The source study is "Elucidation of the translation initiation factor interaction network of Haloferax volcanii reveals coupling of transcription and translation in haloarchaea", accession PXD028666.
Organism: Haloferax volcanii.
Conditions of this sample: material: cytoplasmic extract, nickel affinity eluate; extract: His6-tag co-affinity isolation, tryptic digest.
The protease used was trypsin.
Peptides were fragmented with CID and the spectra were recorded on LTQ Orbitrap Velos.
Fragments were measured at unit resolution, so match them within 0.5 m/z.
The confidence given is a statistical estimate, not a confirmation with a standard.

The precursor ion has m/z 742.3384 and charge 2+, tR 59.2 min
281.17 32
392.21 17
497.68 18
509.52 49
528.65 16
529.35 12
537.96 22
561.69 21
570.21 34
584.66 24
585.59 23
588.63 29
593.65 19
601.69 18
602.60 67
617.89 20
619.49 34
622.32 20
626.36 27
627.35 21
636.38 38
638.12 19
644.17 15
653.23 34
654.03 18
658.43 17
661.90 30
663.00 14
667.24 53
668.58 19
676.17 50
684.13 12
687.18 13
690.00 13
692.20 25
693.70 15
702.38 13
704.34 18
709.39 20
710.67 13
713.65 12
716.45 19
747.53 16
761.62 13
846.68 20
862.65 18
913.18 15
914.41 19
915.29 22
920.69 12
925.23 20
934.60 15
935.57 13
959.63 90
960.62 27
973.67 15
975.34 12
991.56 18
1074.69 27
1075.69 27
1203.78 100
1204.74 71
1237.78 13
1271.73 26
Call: VITNRM[Oxidation]DIDEFD [almost certain, 99%]
Molecular formula: C62H98N16O24S | Calculated mass: 1482.6661 Da | Cleavages seen: 6 of 11 | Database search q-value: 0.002
Peak annotations: y2 = 281.17 | b10(2+) = 602.60 | y10(2+) = 636.38 | b11(2+) = 676.17 | b7 = 846.68 | b8 = 959.63 | b8 iso1 = 960.62 | b9 = 1074.69 | b10 = 1203.78 | b10 iso1 = 1204.74 | y10 = 1271.73